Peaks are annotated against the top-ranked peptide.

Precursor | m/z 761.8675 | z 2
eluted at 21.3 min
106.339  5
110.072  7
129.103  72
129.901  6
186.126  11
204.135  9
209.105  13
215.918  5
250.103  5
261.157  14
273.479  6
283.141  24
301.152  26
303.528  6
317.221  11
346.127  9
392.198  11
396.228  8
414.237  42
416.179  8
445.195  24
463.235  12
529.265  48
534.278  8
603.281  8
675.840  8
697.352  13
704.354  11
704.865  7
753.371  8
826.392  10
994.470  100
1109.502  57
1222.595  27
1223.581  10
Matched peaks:
- y2, 204.135
- y3, 261.157
- y4, 392.198
- y5, 463.235
- y6, 534.278
- y10, 994.470
- y11, 1109.502
- y12, 1222.595
- y13++, 675.840
- y14++, 704.354
- b3, 301.152
- b4, 414.237
- b5, 529.265
- b7, 697.352
- b8, 826.392
- y1-H2O, 129.103
- y2-H2O, 186.126
- y12-NH3++, 603.281
- b3-H2O, 283.141
- b4-H2O, 396.228
Call: DGKIDPAEYAAMGGK (almost certain, 99%)
Matched intensity: 80%; Precursor neutral mass: 1521.720 Da; Stretches of unproven order: P6-A7, G14-K15

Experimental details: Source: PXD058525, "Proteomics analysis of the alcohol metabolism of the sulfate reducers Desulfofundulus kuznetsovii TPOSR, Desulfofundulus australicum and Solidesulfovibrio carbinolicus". Sample details: material: cells; genotype: wild type; treatment: electron donor: ethanol; dose: 20 mM; medium: sulfate basal medium with cobalt and vitamin B12; time: mid-exponential phase. The sample was digested using trypsin. Acquired on Orbitrap Exploris 480 with HCD.